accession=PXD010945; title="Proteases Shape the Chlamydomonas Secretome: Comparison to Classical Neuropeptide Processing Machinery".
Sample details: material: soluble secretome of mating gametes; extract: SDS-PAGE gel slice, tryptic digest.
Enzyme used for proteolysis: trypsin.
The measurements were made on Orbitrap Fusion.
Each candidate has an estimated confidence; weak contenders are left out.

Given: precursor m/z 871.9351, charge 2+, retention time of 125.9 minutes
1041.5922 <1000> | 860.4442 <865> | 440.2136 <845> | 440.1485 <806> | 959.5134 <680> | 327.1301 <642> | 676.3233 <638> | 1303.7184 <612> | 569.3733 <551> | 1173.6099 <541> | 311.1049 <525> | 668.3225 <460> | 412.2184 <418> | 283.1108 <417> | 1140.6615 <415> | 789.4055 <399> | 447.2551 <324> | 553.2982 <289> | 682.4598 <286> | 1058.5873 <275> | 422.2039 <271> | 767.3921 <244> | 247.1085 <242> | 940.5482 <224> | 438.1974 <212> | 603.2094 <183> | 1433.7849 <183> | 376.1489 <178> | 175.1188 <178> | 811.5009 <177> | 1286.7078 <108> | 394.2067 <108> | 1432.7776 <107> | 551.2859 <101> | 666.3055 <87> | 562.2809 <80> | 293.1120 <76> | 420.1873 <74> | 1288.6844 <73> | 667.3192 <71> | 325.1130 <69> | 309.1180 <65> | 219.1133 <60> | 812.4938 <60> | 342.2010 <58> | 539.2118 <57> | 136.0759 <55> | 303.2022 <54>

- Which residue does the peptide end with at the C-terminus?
  The residue is arginine (R).

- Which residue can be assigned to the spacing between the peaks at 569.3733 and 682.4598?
  Difference 113.0865, in line with leucine or isoleucine (L/I) (residue mass 113.0841).

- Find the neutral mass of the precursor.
  (m/z − 1.00728) × 2 = 1741.856 Da.

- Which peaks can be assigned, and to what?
  Imm-Y (136.0759) | y1 (175.1188) | b2-CH4SO (247.1085) | a2 (283.1108) | internal YE (293.1120) | b2 (311.1049) | b3-CH4SO (376.1489) | b3 (440.1485) | b4-CH4SO (539.2118) | y5 (569.3733) | b4 (603.2094) | y6 (682.4598) | y13-H2O(2+) (789.4055) | y7 (811.5009) | y8 (940.5482) | y9 (1041.5922) | y10 (1140.6615) | y11-NH3 (1286.7078) | y11 (1303.7184) | y12 (1432.7776) | y12 isotope (1433.7849)

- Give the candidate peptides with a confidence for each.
  #1 M[Oxidation]YEYVTEELPALLR | very strong